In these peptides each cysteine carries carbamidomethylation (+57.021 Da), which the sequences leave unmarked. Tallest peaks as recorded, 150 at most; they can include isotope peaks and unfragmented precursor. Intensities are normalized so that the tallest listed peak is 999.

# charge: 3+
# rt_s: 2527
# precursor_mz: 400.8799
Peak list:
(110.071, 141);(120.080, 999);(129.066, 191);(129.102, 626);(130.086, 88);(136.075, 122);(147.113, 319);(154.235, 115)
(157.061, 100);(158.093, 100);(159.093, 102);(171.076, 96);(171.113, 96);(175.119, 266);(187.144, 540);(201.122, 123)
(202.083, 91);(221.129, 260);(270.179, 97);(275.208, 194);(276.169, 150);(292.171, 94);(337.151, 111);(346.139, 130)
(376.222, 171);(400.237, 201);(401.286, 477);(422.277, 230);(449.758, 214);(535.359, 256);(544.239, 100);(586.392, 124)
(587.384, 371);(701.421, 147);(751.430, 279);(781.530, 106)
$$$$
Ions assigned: immonium F at 120.080 | y1-H2O at 129.102 | y1 at 147.113 | y6 at 751.430 | y4 at 535.359 | y3 at 422.277 | y7^2+ at 449.758 | y2 at 275.208 | y6^2+ at 376.222 | b2 at 202.083 | y1-NH3 at 130.086
Proposed peptide: NSTFSELFKK (0.50); alternatively NSTFSEIFKK (0.50)
The I/L forms fit the peaks equally well.

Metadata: Organisms in this study: Homo sapiens and Mus musculus. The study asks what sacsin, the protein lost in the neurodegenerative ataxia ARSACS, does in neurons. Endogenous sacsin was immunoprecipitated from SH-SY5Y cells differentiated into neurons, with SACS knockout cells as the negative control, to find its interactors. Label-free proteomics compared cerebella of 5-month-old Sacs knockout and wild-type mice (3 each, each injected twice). Mouse cerebellum lysed in 8 M urea, in-solution trypsin digestion, label-free nLC-ESI-MS/MS on Orbitrap Exploris 480; sacsin immunoprecipitation eluates from differentiated SH-SY5Y cells analysed on Q Exactive HF. Sample conditions: strain: C57BL/6; material: cerebellum; genotype: Sacs knockout; extract: whole tissue lysate (8 M urea); method: Orbitrap Exploris 480. The proteins were cleaved with trypsin. Fragmentation mode: HCD.